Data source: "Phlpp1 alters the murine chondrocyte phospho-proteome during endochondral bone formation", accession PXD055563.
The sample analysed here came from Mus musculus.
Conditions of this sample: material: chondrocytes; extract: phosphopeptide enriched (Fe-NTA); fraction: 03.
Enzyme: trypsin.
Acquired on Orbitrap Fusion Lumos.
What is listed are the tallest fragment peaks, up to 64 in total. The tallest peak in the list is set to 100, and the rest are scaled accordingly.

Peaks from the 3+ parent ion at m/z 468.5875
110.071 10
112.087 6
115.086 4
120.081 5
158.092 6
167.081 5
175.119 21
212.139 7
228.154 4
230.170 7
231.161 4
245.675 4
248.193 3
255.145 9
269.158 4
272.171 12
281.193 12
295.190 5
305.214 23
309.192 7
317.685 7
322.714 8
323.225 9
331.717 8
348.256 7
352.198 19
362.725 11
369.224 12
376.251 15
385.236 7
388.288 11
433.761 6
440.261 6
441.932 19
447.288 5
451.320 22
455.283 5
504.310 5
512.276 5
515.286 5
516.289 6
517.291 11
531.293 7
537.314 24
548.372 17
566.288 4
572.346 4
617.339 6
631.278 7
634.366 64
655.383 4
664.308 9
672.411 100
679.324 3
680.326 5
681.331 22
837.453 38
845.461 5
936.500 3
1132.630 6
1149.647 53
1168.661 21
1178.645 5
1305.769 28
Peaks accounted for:
  175.119 y1
  272.171 y2
  369.224 y3
  440.261 y4
  537.314 y5
  269.158 y5^2+
  634.366 y6
  317.685 y6^2+
  231.161 b1^2+
  295.190 b3^2+
  158.092 y1-NH3
  255.145 y2-NH3
  352.198 y3-NH3
  617.339 y6-NH3
  845.461 y9-H3PO4
  572.346 b3-NH3
  672.411 b4-H3PO4
  385.236 b5-H3PO4^2+
  433.761 b6-H3PO4^2+
  112.087 R-NH3 immonium
  305.214 whole tag
Best candidate: (tmtpro)-RGAT(ph)PPAPPR (0.99)
PTMs: a TMTpro tag on the N-terminus and phosphorylation on T4
Monoisotopic mass: 1402.7407 Da
Matched intensity: 43%
Bond coverage: 8 of 9
Protein match: Sterile alpha motif domain-containing protein 1 (Samd1, D3YXK1)
Location: 104-113
Organism: Mus musculus
Measured neutral mass: 1402.741 Da
Residues the ladder does not order: G2-A3